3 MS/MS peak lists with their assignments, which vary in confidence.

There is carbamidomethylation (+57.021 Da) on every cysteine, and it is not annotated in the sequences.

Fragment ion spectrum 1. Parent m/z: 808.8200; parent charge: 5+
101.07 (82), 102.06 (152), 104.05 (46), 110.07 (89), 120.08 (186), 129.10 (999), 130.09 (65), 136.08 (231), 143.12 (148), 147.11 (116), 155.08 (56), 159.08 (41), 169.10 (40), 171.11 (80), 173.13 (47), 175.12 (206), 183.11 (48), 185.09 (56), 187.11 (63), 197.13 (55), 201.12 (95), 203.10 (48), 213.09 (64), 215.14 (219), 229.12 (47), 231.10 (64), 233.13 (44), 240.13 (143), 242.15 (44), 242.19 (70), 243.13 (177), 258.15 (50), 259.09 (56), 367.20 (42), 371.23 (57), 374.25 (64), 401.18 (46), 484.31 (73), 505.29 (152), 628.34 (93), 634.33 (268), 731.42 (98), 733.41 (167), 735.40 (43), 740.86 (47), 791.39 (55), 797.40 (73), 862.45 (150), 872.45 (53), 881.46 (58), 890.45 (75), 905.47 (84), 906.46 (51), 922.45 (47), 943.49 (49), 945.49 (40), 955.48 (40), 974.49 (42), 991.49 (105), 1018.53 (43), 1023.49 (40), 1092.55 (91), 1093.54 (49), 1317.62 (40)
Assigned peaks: {"y1": 175.12, "y3": 374.25, "y4": 505.29, "y5": 634.33, "y6": 733.41, "y6^2": 367.20, "y7": 862.45, "y8": 991.49, "y9": 1092.55, "y15^2": 881.46, "y16^2": 945.49, "b2": 243.13, "b3": 371.23, "b4": 484.31, "b7": 905.47, "b8": 1018.53, "y11-NH3": 1317.62, "y15-H2O^2": 872.45, "a2": 215.14, "immonium Q": 101.07, "immonium E": 102.06, "immonium M": 104.05, "immonium Y": 136.08}
Proposed sequence: IEKLEEYITTSKQSLEEQKKLEGELTEEVEMAKR picked at isotope +1
Conf.: tentative, 45%
Next best: IEKLEEYITTSKQ(+0.98)SLEEQKKLEGELTEEVEMAKR (speculative, 20%); IEKLEEYITTSKQSLEEQ(+0.98)KKLEGELTEEVEMAKR (speculative, 20%)

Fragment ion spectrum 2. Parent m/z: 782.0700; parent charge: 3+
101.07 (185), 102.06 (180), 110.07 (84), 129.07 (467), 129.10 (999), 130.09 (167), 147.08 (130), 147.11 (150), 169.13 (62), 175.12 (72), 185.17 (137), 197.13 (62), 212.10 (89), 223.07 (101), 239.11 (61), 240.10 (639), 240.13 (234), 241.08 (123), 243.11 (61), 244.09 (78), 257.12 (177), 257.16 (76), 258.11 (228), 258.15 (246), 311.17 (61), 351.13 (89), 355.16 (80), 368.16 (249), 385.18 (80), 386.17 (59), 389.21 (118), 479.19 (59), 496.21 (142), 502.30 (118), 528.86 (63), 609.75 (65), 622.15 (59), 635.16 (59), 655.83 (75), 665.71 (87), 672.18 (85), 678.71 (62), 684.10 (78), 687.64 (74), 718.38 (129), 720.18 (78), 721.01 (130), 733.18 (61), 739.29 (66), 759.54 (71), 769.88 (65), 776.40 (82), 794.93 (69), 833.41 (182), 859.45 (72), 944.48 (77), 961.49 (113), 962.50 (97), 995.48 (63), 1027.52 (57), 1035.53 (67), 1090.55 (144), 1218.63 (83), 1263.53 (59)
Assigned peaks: {"y1": 147.11, "y3": 389.21, "y4": 502.30, "y6": 718.38, "y7": 833.41, "y8": 961.49, "y9": 1090.55, "y10": 1218.63, "y13^2": 794.93, "y14^2": 859.45, "b2": 258.11, "b3": 386.17, "b17^2": 1035.53, "y1-H2O": 129.10, "y1-NH3": 130.09, "y2-H2O": 257.16, "y2-NH3": 258.15, "y8-NH3": 944.48, "b2-H2O": 240.10, "b2-NH3": 241.08, "b3-H2O": 368.16, "b4-H2O": 496.21, "b8-H2O": 995.48, "a1": 102.06, "prec-NH3^3": 776.40, "internal NQ": 243.11, "internal QQ": 257.12, "internal QQQ": 385.18, "immonium Q": 101.07}
Proposed sequence: EQQQIEKEIKEKDSELNQK
Conf.: firm, 99%
Next best: nothing close

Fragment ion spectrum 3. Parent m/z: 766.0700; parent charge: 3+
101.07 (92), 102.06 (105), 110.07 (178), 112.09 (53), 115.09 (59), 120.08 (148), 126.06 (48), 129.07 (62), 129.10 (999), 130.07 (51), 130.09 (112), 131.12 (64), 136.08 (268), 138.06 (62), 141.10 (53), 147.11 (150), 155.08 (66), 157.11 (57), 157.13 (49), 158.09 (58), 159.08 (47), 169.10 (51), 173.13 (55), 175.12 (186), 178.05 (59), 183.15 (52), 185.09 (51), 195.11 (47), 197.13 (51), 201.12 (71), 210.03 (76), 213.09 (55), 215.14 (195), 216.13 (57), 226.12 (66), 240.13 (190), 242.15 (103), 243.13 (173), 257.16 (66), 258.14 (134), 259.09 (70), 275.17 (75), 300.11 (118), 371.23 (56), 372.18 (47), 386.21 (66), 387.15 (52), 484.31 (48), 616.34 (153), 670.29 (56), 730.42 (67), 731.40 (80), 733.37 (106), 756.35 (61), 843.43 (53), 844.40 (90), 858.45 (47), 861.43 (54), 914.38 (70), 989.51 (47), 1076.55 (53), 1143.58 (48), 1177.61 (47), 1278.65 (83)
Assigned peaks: {"y1": 147.11, "y2": 275.17, "y6": 733.37, "y7": 861.43, "y8": 989.51, "y9": 1076.55, "y10": 1177.61, "y11": 1278.65, "b2": 243.13, "b3": 371.23, "b4": 484.31, "y1-H2O": 129.10, "y1-NH3": 130.09, "y2-H2O": 257.16, "y2-NH3": 258.14, "y3-H2O": 386.21, "y7-H2O": 843.43, "y7-NH3": 844.40, "a2": 215.14, "internal LEE": 372.18, "immonium Q": 101.07, "immonium E": 102.06, "immonium Y": 136.08}
Proposed sequence: IEKLEEYITTSKQSLEEQK
Conf.: firm, 99%
Next best: nothing close

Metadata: Sample species: Homo sapiens. Sample conditions: material: peripheral blood mononuclear cells; treatment: untreated control; extract: nuclear proteins; method: Q Exactive LC-MS/MS. enzyme=trypsin. The peptide ions were fragmented by HCD.